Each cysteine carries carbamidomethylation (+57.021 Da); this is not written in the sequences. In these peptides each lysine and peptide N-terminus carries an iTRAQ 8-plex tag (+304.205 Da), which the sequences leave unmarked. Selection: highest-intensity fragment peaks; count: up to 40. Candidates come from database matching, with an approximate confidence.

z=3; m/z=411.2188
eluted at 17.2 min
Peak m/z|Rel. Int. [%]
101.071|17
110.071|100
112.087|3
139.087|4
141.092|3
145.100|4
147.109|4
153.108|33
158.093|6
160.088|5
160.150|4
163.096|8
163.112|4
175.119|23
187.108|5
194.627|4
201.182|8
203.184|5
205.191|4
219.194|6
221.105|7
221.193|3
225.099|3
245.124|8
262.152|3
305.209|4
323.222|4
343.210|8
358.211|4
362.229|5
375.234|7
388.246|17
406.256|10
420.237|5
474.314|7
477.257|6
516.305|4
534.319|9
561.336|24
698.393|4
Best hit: DGFQHPAR
Assignment confidence: 0.90
Elemental formula: C47[13C]7H82N17[15N]O15 | Error: -5.4 ppm | Explained intensity: 43% | Bond coverage: 4 of 7 | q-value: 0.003 | Neutral mass: 1230.635 Da
Peak assignments: imm(H) at 110.071, y1 at 175.119, imm(Q) at 101.071, y3 at 343.210, b2 at 477.257, y1-NH3 at 158.093, b1 at 420.237, imm(R-NH3) at 112.087

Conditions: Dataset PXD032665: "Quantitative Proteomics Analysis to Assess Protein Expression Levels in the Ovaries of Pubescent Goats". The material is from Capra hircus. Recorded for this sample: strain: Anhui white goat; material: ovary; itraq mix: prepubertal and pubertal ovaries. Cleavage enzyme: trypsin. What were the spectra measured on? Q Exactive HF.